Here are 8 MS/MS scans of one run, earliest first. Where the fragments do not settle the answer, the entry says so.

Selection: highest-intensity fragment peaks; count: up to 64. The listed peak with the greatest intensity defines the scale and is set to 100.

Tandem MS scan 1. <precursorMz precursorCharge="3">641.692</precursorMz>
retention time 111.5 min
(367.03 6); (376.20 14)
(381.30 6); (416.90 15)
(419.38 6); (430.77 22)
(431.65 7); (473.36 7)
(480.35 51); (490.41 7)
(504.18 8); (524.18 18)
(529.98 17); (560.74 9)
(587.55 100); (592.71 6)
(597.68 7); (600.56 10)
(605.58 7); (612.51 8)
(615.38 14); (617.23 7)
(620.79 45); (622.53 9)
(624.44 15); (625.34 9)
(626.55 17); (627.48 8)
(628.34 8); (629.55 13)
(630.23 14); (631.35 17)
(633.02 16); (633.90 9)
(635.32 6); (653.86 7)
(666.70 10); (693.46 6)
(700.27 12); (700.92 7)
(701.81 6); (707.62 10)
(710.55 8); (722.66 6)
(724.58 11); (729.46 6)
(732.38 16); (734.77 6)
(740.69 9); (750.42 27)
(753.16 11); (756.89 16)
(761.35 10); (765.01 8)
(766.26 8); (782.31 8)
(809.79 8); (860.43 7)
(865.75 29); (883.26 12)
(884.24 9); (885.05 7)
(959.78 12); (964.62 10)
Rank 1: [+229.1629]-RGSSGSVVVDLLYWR
Conf.: firm
Modified residues: a TMT 6/10/11-plex tag on the N-terminus
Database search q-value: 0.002
Protein's organism: Homo sapiens
Neutral mass: 1922.054 Da
Order not shown by the fragments: R1-S4, G5-S6, Y13-R15
Peak assignments:
(367.03 6) [unknown]; (376.20 14) [unknown]
(381.30 6) [b6^2+]; (416.90 15) [unknown]
(419.38 6) [unknown]; (430.77 22) [b7^2+]
(431.65 7) [unknown]; (473.36 7) [unknown]
(480.35 51) [b8^2+]; (490.41 7) [unknown]
(504.18 8) [unknown]; (524.18 18) [y3]
(529.98 17) [b9^2+]; (560.74 9) [unknown]
(587.55 100) [b10^2+]; (592.71 6) [unknown]
(597.68 7) [unknown]; (600.56 10) [unknown]
(605.58 7) [unknown]; (612.51 8) [unknown]
(615.38 14) [unknown]; (617.23 7) [b4]
(620.79 45) [unknown]; (622.53 9) [unknown]
(624.44 15) [unknown]; (625.34 9) [unknown]
(626.55 17) [unknown]; (627.48 8) [unknown]
(628.34 8) [unknown]; (629.55 13) [unknown]
(630.23 14) [unknown]; (631.35 17) [unknown]
(633.02 16) [unknown]; (633.90 9) [unknown]
(635.32 6) [unknown]; (653.86 7) [y11^2+]
(666.70 10) [unknown]; (693.46 6) [unknown]
(700.27 12) [b12^2+]; (700.92 7) [unknown]
(701.81 6) [unknown]; (707.62 10) [unknown]
(710.55 8) [unknown]; (722.66 6) [unknown]
(724.58 11) [unknown]; (729.46 6) [unknown]
(732.38 16) [unknown]; (734.77 6) [unknown]
(740.69 9) [unknown]; (750.42 27) [y5]
(753.16 11) [unknown]; (756.89 16) [unknown]
(761.35 10) [b6]; (765.01 8) [unknown]
(766.26 8) [unknown]; (782.31 8) [unknown]
(809.79 8) [unknown]; (860.43 7) [b7]
(865.75 29) [unknown]; (883.26 12) [unknown]
(884.24 9) [unknown]; (885.05 7) [unknown]
(959.78 12) [unknown]; (964.62 10) [y7]

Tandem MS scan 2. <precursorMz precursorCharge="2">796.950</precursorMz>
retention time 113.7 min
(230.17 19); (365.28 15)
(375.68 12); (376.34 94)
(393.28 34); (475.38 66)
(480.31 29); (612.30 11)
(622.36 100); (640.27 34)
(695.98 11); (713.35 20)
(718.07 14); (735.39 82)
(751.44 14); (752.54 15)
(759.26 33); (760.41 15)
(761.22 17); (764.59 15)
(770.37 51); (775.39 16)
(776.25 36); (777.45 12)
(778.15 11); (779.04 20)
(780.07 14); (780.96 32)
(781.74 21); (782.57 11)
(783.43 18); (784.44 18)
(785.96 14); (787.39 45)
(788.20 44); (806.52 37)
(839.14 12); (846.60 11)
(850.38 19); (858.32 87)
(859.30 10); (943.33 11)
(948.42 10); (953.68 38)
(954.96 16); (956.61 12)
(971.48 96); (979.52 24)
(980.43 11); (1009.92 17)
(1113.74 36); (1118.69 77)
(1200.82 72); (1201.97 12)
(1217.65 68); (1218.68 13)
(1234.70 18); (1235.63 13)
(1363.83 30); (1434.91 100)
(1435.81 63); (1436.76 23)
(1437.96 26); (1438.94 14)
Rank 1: [+229.1629]-YSC[+57.0215]FALFVK[+229.1629]
Conf.: firm
Modified residues: a TMT 6/10/11-plex tag on the N-terminus, carbamidomethylation on C3 and a TMT 6/10/11-plex tag on K9
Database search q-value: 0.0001
Protein's organism: Homo sapiens
Neutral mass: 1591.885 Da
Order not shown by the fragments: none
Peak assignments:
(230.17 19) [unknown]; (365.28 15) [a1]
(375.68 12) [unknown]; (376.34 94) [y1]
(393.28 34) [b1]; (475.38 66) [y2]
(480.31 29) [b2]; (612.30 11) [a3]
(622.36 100) [y3 or b3-18]; (640.27 34) [b3]
(695.98 11) [unknown]; (713.35 20) [unknown]
(718.07 14) [unknown]; (735.39 82) [y4]
(751.44 14) [unknown]; (752.54 15) [unknown]
(759.26 33) [unknown]; (760.41 15) [unknown]
(761.22 17) [unknown]; (764.59 15) [unknown]
(770.37 51) [unknown]; (775.39 16) [unknown]
(776.25 36) [unknown]; (777.45 12) [unknown]
(778.15 11) [unknown]; (779.04 20) [unknown]
(780.07 14) [unknown]; (780.96 32) [unknown]
(781.74 21) [unknown]; (782.57 11) [unknown]
(783.43 18) [unknown]; (784.44 18) [unknown]
(785.96 14) [unknown]; (787.39 45) [b4]
(788.20 44) [unknown]; (806.52 37) [y5]
(839.14 12) [unknown]; (846.60 11) [unknown]
(850.38 19) [unknown]; (858.32 87) [b5]
(859.30 10) [b5 isotope]; (943.33 11) [unknown]
(948.42 10) [unknown]; (953.68 38) [y6]
(954.96 16) [unknown]; (956.61 12) [unknown]
(971.48 96) [b6]; (979.52 24) [unknown]
(980.43 11) [unknown]; (1009.92 17) [unknown]
(1113.74 36) [y7]; (1118.69 77) [b7]
(1200.82 72) [y8]; (1201.97 12) [y8 isotope]
(1217.65 68) [b8]; (1218.68 13) [b8 isotope]
(1234.70 18) [unknown]; (1235.63 13) [unknown]
(1363.83 30) [unknown]; (1434.91 100) [unknown]
(1435.81 63) [unknown]; (1436.76 23) [unknown]
(1437.96 26) [unknown]; (1438.94 14) [unknown]

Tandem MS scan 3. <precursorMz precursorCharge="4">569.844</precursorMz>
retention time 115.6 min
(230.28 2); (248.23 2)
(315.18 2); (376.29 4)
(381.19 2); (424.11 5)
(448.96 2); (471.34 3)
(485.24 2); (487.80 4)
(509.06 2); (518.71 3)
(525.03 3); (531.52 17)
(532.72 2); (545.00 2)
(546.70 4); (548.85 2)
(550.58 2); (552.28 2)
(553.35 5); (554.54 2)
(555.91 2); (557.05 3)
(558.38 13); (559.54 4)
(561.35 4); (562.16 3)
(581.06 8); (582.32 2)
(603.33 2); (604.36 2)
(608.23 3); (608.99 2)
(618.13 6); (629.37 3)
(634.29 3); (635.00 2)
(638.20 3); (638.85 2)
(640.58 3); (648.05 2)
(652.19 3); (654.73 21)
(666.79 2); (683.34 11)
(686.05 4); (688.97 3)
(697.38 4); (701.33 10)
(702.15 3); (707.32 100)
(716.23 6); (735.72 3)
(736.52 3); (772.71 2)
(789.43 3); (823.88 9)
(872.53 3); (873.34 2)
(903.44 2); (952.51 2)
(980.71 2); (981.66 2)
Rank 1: [+229.1629]-SRFWYFVSQLK[+229.1629]K[+229.1629]
Conf.: firm
Modified residues: a TMT 6/10/11-plex tag on the N-terminus, a TMT 6/10/11-plex tag on K11 and a TMT 6/10/11-plex tag on K12
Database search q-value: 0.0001
Protein's organism: Homo sapiens
Neutral mass: 2275.347 Da
Order not shown by the fragments: S1-Y5, S8-K11
Peak assignments:
(230.28 2) [unknown]; (248.23 2) [unknown]
(315.18 2) [unknown]; (376.29 4) [y1]
(381.19 2) [unknown]; (424.11 5) [unknown]
(448.96 2) [unknown]; (471.34 3) [unknown]
(485.24 2) [unknown]; (487.80 4) [unknown]
(509.06 2) [unknown]; (518.71 3) [unknown]
(525.03 3) [unknown]; (531.52 17) [y5^2+]
(532.72 2) [unknown]; (545.00 2) [unknown]
(546.70 4) [unknown]; (548.85 2) [unknown]
(550.58 2) [unknown]; (552.28 2) [unknown]
(553.35 5) [unknown]; (554.54 2) [unknown]
(555.91 2) [unknown]; (557.05 3) [unknown]
(558.38 13) [unknown]; (559.54 4) [unknown]
(561.35 4) [unknown]; (562.16 3) [unknown]
(581.06 8) [y6^2+]; (582.32 2) [unknown]
(603.33 2) [b3-17]; (604.36 2) [unknown]
(608.23 3) [unknown]; (608.99 2) [unknown]
(618.13 6) [unknown]; (629.37 3) [unknown]
(634.29 3) [unknown]; (635.00 2) [unknown]
(638.20 3) [unknown]; (638.85 2) [unknown]
(640.58 3) [unknown]; (648.05 2) [unknown]
(652.19 3) [unknown]; (654.73 21) [y7^2+]
(666.79 2) [unknown]; (683.34 11) [unknown]
(686.05 4) [unknown]; (688.97 3) [unknown]
(697.38 4) [unknown]; (701.33 10) [unknown]
(702.15 3) [unknown]; (707.32 100) [b9-18^2+ or b9-17^2+]
(716.23 6) [unknown]; (735.72 3) [unknown]
(736.52 3) [unknown]; (772.71 2) [unknown]
(789.43 3) [b4-17]; (823.88 9) [unknown]
(872.53 3) [unknown]; (873.34 2) [unknown]
(903.44 2) [unknown]; (952.51 2) [b5-17]
(980.71 2) [unknown]; (981.66 2) [unknown]

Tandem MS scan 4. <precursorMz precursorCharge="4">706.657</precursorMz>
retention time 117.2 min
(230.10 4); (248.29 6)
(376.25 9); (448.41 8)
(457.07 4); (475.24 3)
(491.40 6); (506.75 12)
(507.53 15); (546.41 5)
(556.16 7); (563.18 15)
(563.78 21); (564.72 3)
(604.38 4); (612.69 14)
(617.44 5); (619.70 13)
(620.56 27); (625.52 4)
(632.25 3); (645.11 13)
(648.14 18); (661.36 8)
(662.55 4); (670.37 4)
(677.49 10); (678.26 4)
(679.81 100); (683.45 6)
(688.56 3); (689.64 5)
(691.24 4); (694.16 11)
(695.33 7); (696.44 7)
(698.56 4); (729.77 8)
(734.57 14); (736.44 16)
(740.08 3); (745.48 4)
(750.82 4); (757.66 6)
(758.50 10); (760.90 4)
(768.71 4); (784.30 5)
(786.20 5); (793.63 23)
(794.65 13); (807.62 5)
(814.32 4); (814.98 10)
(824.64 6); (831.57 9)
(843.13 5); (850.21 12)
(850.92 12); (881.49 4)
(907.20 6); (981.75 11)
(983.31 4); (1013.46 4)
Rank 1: [+229.1629]-LVGQGASAVLLDLPNSGGEAQAK[+42.0106]K[+229.1629]
Conf.: good
Modified residues: a TMT 6/10/11-plex tag on the N-terminus, acetylation on K23 and a TMT 6/10/11-plex tag on K24
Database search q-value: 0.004
Protein's organism: Homo sapiens
Neutral mass: 2822.599 Da
Order not shown by the fragments: L1-L10, P14-A20
Peak assignments:
(230.10 4) [unknown]; (248.29 6) [unknown]
(376.25 9) [y1]; (448.41 8) [unknown]
(457.07 4) [unknown]; (475.24 3) [unknown]
(491.40 6) [unknown]; (506.75 12) [unknown]
(507.53 15) [unknown]; (546.41 5) [y2]
(556.16 7) [unknown]; (563.18 15) [unknown]
(563.78 21) [unknown]; (564.72 3) [unknown]
(604.38 4) [unknown]; (612.69 14) [unknown]
(617.44 5) [y3]; (619.70 13) [unknown]
(620.56 27) [unknown]; (625.52 4) [unknown]
(632.25 3) [unknown]; (645.11 13) [unknown]
(648.14 18) [unknown]; (661.36 8) [unknown]
(662.55 4) [unknown]; (670.37 4) [unknown]
(677.49 10) [b12^2+]; (678.26 4) [unknown]
(679.81 100) [y11^2+]; (683.45 6) [unknown]
(688.56 3) [unknown]; (689.64 5) [unknown]
(691.24 4) [unknown]; (694.16 11) [unknown]
(695.33 7) [unknown]; (696.44 7) [unknown]
(698.56 4) [unknown]; (729.77 8) [unknown]
(734.57 14) [unknown]; (736.44 16) [unknown]
(740.08 3) [unknown]; (745.48 4) [y4]
(750.82 4) [unknown]; (757.66 6) [unknown]
(758.50 10) [unknown]; (760.90 4) [unknown]
(768.71 4) [unknown]; (784.30 5) [unknown]
(786.20 5) [unknown]; (793.63 23) [y13^2+]
(794.65 13) [unknown]; (807.62 5) [unknown]
(814.32 4) [unknown]; (814.98 10) [unknown]
(824.64 6) [unknown]; (831.57 9) [unknown]
(843.13 5) [unknown]; (850.21 12) [y14^2+]
(850.92 12) [unknown]; (881.49 4) [unknown]
(907.20 6) [unknown]; (981.75 11) [unknown]
(983.31 4) [unknown]; (1013.46 4) [unknown]

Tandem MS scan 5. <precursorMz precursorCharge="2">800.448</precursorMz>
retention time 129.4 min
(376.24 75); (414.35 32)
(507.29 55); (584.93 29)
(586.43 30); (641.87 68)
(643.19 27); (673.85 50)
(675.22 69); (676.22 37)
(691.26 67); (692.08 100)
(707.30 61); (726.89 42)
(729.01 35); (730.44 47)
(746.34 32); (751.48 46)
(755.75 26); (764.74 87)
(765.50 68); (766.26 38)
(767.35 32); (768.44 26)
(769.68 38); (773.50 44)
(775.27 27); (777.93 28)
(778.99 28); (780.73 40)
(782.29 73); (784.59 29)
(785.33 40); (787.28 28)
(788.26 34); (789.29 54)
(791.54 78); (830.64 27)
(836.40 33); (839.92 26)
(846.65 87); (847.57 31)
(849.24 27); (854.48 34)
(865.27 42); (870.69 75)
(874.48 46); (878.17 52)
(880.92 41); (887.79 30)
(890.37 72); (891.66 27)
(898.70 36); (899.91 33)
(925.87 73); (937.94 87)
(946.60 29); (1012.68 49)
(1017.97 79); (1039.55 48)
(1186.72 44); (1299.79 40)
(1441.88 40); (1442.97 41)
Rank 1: [+229.1629]-ALFNAQFGSIFR
Conf.: firm
Modified residues: a TMT 6/10/11-plex tag on the N-terminus
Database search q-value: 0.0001
Protein's organism: Homo sapiens
Neutral mass: 1598.881 Da
Order not shown by the fragments: F7-R12
Peak assignments:
(376.24 75) [unknown]; (414.35 32) [b2]
(507.29 55) [unknown]; (584.93 29) [y10-18^2+]
(586.43 30) [unknown]; (641.87 68) [unknown]
(643.19 27) [unknown]; (673.85 50) [unknown]
(675.22 69) [b4]; (676.22 37) [b4 isotope]
(691.26 67) [unknown]; (692.08 100) [unknown]
(707.30 61) [unknown]; (726.89 42) [unknown]
(729.01 35) [unknown]; (730.44 47) [unknown]
(746.34 32) [b5]; (751.48 46) [unknown]
(755.75 26) [unknown]; (764.74 87) [unknown]
(765.50 68) [unknown]; (766.26 38) [unknown]
(767.35 32) [unknown]; (768.44 26) [unknown]
(769.68 38) [unknown]; (773.50 44) [unknown]
(775.27 27) [unknown]; (777.93 28) [unknown]
(778.99 28) [unknown]; (780.73 40) [unknown]
(782.29 73) [unknown]; (784.59 29) [unknown]
(785.33 40) [unknown]; (787.28 28) [unknown]
(788.26 34) [unknown]; (789.29 54) [unknown]
(791.54 78) [prec-18^2+]; (830.64 27) [unknown]
(836.40 33) [unknown]; (839.92 26) [unknown]
(846.65 87) [unknown]; (847.57 31) [unknown]
(849.24 27) [unknown]; (854.48 34) [y7]
(865.27 42) [unknown]; (870.69 75) [unknown]
(874.48 46) [b6]; (878.17 52) [unknown]
(880.92 41) [unknown]; (887.79 30) [unknown]
(890.37 72) [unknown]; (891.66 27) [unknown]
(898.70 36) [unknown]; (899.91 33) [unknown]
(925.87 73) [unknown]; (937.94 87) [unknown]
(946.60 29) [unknown]; (1012.68 49) [unknown]
(1017.97 79) [unknown]; (1039.55 48) [y9]
(1186.72 44) [y10]; (1299.79 40) [y11]
(1441.88 40) [unknown]; (1442.97 41) [unknown]

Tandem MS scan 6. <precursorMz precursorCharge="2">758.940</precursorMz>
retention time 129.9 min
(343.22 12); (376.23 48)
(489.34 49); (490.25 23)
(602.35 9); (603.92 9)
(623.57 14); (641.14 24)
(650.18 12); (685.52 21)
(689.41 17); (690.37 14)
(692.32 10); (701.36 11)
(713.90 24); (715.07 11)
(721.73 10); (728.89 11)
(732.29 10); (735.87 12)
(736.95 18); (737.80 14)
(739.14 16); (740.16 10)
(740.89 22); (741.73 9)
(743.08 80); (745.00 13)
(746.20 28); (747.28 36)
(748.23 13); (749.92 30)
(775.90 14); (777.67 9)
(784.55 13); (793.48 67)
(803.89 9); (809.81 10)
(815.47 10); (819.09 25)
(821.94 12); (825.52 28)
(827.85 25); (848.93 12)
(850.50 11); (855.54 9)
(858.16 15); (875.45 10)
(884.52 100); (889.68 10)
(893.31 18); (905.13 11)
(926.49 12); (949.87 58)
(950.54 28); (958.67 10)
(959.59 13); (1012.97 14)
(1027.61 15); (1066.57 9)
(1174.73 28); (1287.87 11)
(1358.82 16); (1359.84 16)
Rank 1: [+229.1629]-LFTAYLQLYR
Conf.: good
Modified residues: a TMT 6/10/11-plex tag on the N-terminus
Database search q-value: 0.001
Protein's organism: Homo sapiens
Neutral mass: 1515.865 Da
Order not shown by the fragments: L6-Q7, L8-R10
Peak assignments:
(343.22 12) [b1]; (376.23 48) [unknown]
(489.34 49) [unknown]; (490.25 23) [unknown]
(602.35 9) [unknown]; (603.92 9) [unknown]
(623.57 14) [unknown]; (641.14 24) [unknown]
(650.18 12) [unknown]; (685.52 21) [unknown]
(689.41 17) [unknown]; (690.37 14) [unknown]
(692.32 10) [y5]; (701.36 11) [unknown]
(713.90 24) [unknown]; (715.07 11) [unknown]
(721.73 10) [unknown]; (728.89 11) [unknown]
(732.29 10) [unknown]; (735.87 12) [unknown]
(736.95 18) [unknown]; (737.80 14) [unknown]
(739.14 16) [unknown]; (740.16 10) [unknown]
(740.89 22) [unknown]; (741.73 9) [unknown]
(743.08 80) [unknown]; (745.00 13) [unknown]
(746.20 28) [unknown]; (747.28 36) [unknown]
(748.23 13) [unknown]; (749.92 30) [prec-18^2+]
(775.90 14) [unknown]; (777.67 9) [unknown]
(784.55 13) [unknown]; (793.48 67) [unknown]
(803.89 9) [unknown]; (809.81 10) [unknown]
(815.47 10) [unknown]; (819.09 25) [unknown]
(821.94 12) [unknown]; (825.52 28) [b5]
(827.85 25) [unknown]; (848.93 12) [unknown]
(850.50 11) [unknown]; (855.54 9) [y6]
(858.16 15) [unknown]; (875.45 10) [unknown]
(884.52 100) [unknown]; (889.68 10) [unknown]
(893.31 18) [unknown]; (905.13 11) [unknown]
(926.49 12) [y7]; (949.87 58) [unknown]
(950.54 28) [unknown]; (958.67 10) [unknown]
(959.59 13) [unknown]; (1012.97 14) [unknown]
(1027.61 15) [y8]; (1066.57 9) [b7]
(1174.73 28) [y9]; (1287.87 11) [unknown]
(1358.82 16) [unknown]; (1359.84 16) [unknown]

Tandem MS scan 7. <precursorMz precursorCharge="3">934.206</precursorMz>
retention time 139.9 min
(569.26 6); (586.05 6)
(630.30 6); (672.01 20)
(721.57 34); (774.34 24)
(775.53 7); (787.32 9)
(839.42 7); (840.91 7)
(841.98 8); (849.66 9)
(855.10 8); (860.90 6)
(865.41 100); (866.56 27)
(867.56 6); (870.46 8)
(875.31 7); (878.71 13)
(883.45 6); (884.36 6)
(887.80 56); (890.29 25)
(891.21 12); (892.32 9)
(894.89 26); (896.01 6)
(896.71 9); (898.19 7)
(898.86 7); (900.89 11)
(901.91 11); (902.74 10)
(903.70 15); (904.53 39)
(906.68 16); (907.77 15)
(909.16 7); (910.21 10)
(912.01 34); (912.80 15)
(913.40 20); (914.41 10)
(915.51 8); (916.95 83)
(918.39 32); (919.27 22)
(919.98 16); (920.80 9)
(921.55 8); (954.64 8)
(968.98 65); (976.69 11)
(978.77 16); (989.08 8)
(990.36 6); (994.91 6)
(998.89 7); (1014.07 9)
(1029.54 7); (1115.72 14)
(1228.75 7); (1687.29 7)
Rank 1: [+229.1629]-VTTGSVPVSMATVIIHIPQYTK[+229.1629]
Conf.: tentative
Neutral mass: 2799.596 Da
Peak assignments:
(569.26 6) [unknown]; (586.05 6) [unknown]
(630.30 6) [b11^2+]; (672.01 20) [unknown]
(721.57 34) [b13-18^2+]; (774.34 24) [b6]
(775.53 7) [b6 isotope]; (787.32 9) [b14^2+]
(839.42 7) [unknown]; (840.91 7) [unknown]
(841.98 8) [unknown]; (849.66 9) [unknown]
(855.10 8) [unknown]; (860.90 6) [unknown]
(865.41 100) [y5]; (866.56 27) [y5 isotope]
(867.56 6) [unknown]; (870.46 8) [unknown]
(875.31 7) [unknown]; (878.71 13) [unknown]
(883.45 6) [unknown]; (884.36 6) [unknown]
(887.80 56) [unknown]; (890.29 25) [unknown]
(891.21 12) [unknown]; (892.32 9) [unknown]
(894.89 26) [unknown]; (896.01 6) [unknown]
(896.71 9) [unknown]; (898.19 7) [unknown]
(898.86 7) [unknown]; (900.89 11) [unknown]
(901.91 11) [unknown]; (902.74 10) [unknown]
(903.70 15) [unknown]; (904.53 39) [unknown]
(906.68 16) [unknown]; (907.77 15) [unknown]
(909.16 7) [unknown]; (910.21 10) [unknown]
(912.01 34) [b16^2+]; (912.80 15) [unknown]
(913.40 20) [unknown]; (914.41 10) [unknown]
(915.51 8) [unknown]; (916.95 83) [unknown]
(918.39 32) [unknown]; (919.27 22) [unknown]
(919.98 16) [unknown]; (920.80 9) [unknown]
(921.55 8) [unknown]; (954.64 8) [unknown]
(968.98 65) [b17^2+]; (976.69 11) [unknown]
(978.77 16) [y6]; (989.08 8) [unknown]
(990.36 6) [unknown]; (994.91 6) [unknown]
(998.89 7) [unknown]; (1014.07 9) [y16^2+]
(1029.54 7) [a9]; (1115.72 14) [y7]
(1228.75 7) [y8]; (1687.29 7) [unknown]

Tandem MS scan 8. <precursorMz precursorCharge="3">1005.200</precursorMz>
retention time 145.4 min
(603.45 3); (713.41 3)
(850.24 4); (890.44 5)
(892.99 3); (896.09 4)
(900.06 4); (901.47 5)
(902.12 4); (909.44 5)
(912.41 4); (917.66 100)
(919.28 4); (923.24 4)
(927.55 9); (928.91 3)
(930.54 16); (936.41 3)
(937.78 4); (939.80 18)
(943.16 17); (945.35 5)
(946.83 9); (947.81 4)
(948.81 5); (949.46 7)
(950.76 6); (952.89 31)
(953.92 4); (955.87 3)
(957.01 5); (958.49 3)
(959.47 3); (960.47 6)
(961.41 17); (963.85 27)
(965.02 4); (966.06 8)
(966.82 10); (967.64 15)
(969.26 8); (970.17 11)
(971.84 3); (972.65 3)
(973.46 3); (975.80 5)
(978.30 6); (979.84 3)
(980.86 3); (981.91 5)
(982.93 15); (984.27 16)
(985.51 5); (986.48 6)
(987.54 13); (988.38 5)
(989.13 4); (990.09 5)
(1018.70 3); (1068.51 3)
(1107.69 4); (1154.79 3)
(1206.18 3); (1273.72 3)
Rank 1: [+229.1629]-VLVTVEEDDTIMEELVDNHGK[+42.0106]K[+229.1629]
Conf.: tentative
Neutral mass: 3012.578 Da
Peak assignments:
(603.45 3) [y3]; (713.41 3) [unknown]
(850.24 4) [unknown]; (890.44 5) [unknown]
(892.99 3) [y13^2+]; (896.09 4) [unknown]
(900.06 4) [unknown]; (901.47 5) [unknown]
(902.12 4) [unknown]; (909.44 5) [unknown]
(912.41 4) [unknown]; (917.66 100) [unknown]
(919.28 4) [unknown]; (923.24 4) [unknown]
(927.55 9) [unknown]; (928.91 3) [unknown]
(930.54 16) [unknown]; (936.41 3) [unknown]
(937.78 4) [unknown]; (939.80 18) [unknown]
(943.16 17) [unknown]; (945.35 5) [unknown]
(946.83 9) [unknown]; (947.81 4) [unknown]
(948.81 5) [unknown]; (949.46 7) [unknown]
(950.76 6) [unknown]; (952.89 31) [unknown]
(953.92 4) [unknown]; (955.87 3) [unknown]
(957.01 5) [unknown]; (958.49 3) [unknown]
(959.47 3) [unknown]; (960.47 6) [unknown]
(961.41 17) [unknown]; (963.85 27) [unknown]
(965.02 4) [unknown]; (966.06 8) [unknown]
(966.82 10) [unknown]; (967.64 15) [unknown]
(969.26 8) [unknown]; (970.17 11) [unknown]
(971.84 3) [unknown]; (972.65 3) [unknown]
(973.46 3) [unknown]; (975.80 5) [unknown]
(978.30 6) [unknown]; (979.84 3) [unknown]
(980.86 3) [unknown]; (981.91 5) [unknown]
(982.93 15) [unknown]; (984.27 16) [unknown]
(985.51 5) [unknown]; (986.48 6) [unknown]
(987.54 13) [unknown]; (988.38 5) [unknown]
(989.13 4) [unknown]; (990.09 5) [unknown]
(1018.70 3) [unknown]; (1068.51 3) [y7]
(1107.69 4) [unknown]; (1154.79 3) [unknown]
(1206.18 3) [unknown]; (1273.72 3) [unknown]

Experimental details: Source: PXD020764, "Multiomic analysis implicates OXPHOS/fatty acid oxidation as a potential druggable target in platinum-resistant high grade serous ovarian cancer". The sample derives from Homo sapiens. The sample: material: cells; health: high grade serous ovarian cancer; extract: acetyl-lysine peptide enrichment (acetylome); multiplexed conditions: cell line pairs (platinum-sensitive and resistant), carboplatin 8 h, 24 h or vehicle, plus bridge channel. Protein digestion was performed with trypsin. Note that the data were acquired on Orbitrap Fusion with CID fragmentation. Fragment tolerance: 0.5 m/z.